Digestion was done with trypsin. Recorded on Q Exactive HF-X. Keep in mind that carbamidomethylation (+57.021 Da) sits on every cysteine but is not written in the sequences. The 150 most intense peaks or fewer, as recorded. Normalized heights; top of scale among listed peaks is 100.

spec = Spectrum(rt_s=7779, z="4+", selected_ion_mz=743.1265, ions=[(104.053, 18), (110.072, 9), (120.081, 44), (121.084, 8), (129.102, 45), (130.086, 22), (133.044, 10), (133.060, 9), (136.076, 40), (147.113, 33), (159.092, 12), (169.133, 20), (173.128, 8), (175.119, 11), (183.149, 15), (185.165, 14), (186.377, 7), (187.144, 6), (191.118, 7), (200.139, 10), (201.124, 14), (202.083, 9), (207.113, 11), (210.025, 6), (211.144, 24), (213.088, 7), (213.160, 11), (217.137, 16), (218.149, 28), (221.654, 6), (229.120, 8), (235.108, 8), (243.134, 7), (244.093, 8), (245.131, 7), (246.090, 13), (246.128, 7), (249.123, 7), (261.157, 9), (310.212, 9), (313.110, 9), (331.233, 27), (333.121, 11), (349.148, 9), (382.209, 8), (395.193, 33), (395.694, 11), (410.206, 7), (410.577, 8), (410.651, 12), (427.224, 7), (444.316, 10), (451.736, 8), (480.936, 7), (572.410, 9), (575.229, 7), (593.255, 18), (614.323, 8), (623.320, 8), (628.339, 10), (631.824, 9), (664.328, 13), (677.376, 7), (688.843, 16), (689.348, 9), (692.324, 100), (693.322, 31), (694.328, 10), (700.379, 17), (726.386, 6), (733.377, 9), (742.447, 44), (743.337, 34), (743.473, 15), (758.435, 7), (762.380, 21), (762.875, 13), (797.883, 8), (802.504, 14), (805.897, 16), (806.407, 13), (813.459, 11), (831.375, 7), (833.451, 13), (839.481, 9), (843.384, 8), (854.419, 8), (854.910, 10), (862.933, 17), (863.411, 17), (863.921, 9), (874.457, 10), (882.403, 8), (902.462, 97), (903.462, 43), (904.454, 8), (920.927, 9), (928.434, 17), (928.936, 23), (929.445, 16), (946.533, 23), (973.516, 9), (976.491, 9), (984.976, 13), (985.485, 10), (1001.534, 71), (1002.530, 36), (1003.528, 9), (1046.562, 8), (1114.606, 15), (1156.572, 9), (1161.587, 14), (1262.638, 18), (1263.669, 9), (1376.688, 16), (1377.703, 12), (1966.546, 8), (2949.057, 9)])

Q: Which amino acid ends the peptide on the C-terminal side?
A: Lysine, symbol K.

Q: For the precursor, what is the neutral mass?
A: 2968.477 Da, calculated as (m/z − 1.00728) × 4.

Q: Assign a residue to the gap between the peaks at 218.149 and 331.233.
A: The residue matching the gap of 113.084 is leucine or isoleucine (L/I), residue mass 113.084.

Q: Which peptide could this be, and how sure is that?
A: KYDADVPLVLMNSFNTDEDTEKILAK (99%)

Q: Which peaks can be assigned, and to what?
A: 104.053 is imm. M; 120.081 is imm. F; 121.084 is imm. F+i; 129.102 is y1-H2O; 130.086 is y1-NH3; 136.076 is imm. Y; 147.113 is y1; 183.149 is internal-PL-CO; 185.165 is internal-LV-CO; 200.139 is y2-H2O; 201.124 is y2-NH3; 202.083 is internal-NS; 207.113 is internal-SF-CO; 211.144 is internal-PL; 213.160 is internal-LV; 217.137 is internal-LM-CO; 218.149 is y2; 235.108 is internal-SF; 245.131 is internal-LM; 246.090 is internal-MN; 310.212 is internal-VPL; 331.233 is y3; 333.121 is internal-MNS; 349.148 is internal-NSF; 395.193 is b7^2; 395.694 is b7^2+i; 444.316 is y4; 451.736 is b8^2; 572.410 is y5; 593.255 is b5; 614.323 is b11-H2O^2; 623.320 is b11^2; 631.824 is y11^2; 664.328 is a6; 688.843 is y12^2; 689.348 is y12^2+i; 692.324 is b6; 693.322 is b6+i; 694.328 is b6+2i; 762.380 is y13^2; 762.875 is y13^2+i; 802.504 is y7; 805.897 is y14^2; 854.419 is b15^2; 862.933 is y15^2; 874.457 is a8; 902.462 is b8; 903.462 is b8+i; 928.434 is y16^2; 928.936 is y16^2+i; 929.445 is y16^2+2i; 984.976 is y17^2; 985.485 is y17^2+i; 1001.534 is b9; 1002.530 is b9+i; 1003.528 is b9+2i; 1046.562 is y9; 1114.606 is b10; 1161.587 is y10; 1262.638 is y11; 1376.688 is y12; 1377.703 is y12+i

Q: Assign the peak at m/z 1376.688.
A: m/z 1376.688 is due to y12, that is, the last 12 residues (NTDEDTEKILAK), charge 1+.

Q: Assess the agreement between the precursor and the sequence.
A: Error in ppm: +1.0 (calculated m/z 743.1258).

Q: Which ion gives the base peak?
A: The annotation at m/z 692.324 is b6, which stands for the first 6 residues (KYDADV), charge 1+.

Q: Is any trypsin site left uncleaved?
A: 2, C-terminal to K1 and K22.